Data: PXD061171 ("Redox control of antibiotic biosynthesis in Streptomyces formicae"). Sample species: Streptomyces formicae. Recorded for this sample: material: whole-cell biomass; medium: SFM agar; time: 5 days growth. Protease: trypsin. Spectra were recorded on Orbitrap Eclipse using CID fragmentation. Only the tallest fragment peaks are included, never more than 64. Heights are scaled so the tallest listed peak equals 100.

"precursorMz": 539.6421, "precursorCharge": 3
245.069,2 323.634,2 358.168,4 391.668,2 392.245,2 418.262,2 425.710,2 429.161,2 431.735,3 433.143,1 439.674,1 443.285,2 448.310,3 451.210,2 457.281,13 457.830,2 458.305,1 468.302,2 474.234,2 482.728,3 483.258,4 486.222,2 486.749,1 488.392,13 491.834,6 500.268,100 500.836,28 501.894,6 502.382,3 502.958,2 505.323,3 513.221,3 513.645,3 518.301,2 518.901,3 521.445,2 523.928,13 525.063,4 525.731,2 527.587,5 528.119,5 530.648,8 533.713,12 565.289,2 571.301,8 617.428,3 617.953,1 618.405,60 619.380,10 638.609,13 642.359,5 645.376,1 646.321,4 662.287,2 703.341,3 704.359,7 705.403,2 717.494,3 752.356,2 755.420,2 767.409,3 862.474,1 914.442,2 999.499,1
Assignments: y5 = 571.301, y7 = 755.420, y9 = 999.499, y9++ = 500.268, b1 = 392.245, b2 = 505.323, b3 = 618.405, b5 = 862.474, parent-CH4SO+++ = 518.301
Interpretation: [TMTpro]-SLIPM[Oxidation]IANPANR (90%)
Molecular formula: C64[13C]7H122N18[15N]2O20S | Monoisotopic mass: 1615.9041 Da | Matched intensity: 43% | Backbone bonds with an ion: 5 of 11 | From protein: AB hydrolase-1 domain-containing protein (KY5_7690c, A0A291QMC4) | Residues: 137-148 | Order taken from the database: P4-M5, I6-A7, N8-R12